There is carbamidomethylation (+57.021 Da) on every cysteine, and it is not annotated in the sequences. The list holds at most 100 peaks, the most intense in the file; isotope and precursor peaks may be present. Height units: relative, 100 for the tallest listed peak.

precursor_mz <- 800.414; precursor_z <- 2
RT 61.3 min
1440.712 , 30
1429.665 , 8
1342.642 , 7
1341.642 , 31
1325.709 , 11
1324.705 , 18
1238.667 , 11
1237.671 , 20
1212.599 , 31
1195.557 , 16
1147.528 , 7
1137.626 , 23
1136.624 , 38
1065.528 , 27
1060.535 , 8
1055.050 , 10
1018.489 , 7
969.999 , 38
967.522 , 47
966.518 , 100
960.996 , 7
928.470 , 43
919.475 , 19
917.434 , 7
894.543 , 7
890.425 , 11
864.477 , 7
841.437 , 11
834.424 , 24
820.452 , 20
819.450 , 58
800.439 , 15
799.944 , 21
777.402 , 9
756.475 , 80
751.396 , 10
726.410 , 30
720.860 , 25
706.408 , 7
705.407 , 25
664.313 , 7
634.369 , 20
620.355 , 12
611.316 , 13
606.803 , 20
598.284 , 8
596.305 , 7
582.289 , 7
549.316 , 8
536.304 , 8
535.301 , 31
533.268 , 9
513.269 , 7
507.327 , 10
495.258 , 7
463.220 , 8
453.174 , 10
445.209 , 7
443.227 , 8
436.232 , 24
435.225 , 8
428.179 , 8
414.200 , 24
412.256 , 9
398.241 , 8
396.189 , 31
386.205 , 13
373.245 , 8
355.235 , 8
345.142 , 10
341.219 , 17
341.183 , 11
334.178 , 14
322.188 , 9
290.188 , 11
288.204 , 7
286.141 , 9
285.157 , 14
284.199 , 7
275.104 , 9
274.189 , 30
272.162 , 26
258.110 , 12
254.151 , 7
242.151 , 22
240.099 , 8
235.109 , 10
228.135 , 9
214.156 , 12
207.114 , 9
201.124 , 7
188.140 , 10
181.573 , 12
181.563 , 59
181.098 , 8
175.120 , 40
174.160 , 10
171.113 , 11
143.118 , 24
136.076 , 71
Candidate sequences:
1. SSTSTK[+42.0106]FNAVVNFR (prob. 99%)
Formula: C70H110N20O23; Calculated mass: 1598.8053 Da; Share of listed intensity explained: 34%; Source protein: Membrane protein PTM1 (PTM1, P32857); Protein's organism: Saccharomyces cerevisiae; Measured neutral mass: 1598.813 Da
Peak assignments:
175.120: y1
322.188: y2
436.232: y3
535.301: y4
634.369: y5
705.407: y6
819.450: y7
966.518: y8
1136.624: y9
1237.671: y10
1324.705: y11
1065.528: b10
533.268: b10++
258.110: b3-H2O
345.142: b4-H2O
285.157: int(NAV)
143.118: K(ac) immonium
536.304: y4 13C
706.408: y6 13C
820.452: y7 13C
967.522: y8 13C
1137.626: y9 13C
1238.667: y10 13C
1325.709: y11 13C

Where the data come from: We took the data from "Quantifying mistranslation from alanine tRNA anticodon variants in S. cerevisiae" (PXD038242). Sample: Saccharomyces cerevisiae. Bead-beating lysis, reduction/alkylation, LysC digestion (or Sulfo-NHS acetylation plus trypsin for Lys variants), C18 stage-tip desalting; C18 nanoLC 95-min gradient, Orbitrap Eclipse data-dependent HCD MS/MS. Sample conditions: material: cells; medium: medium lacking leucine and uracil. Proteolytic enzyme: trypsin. Instrument and fragmentation method: Orbitrap Eclipse, HCD.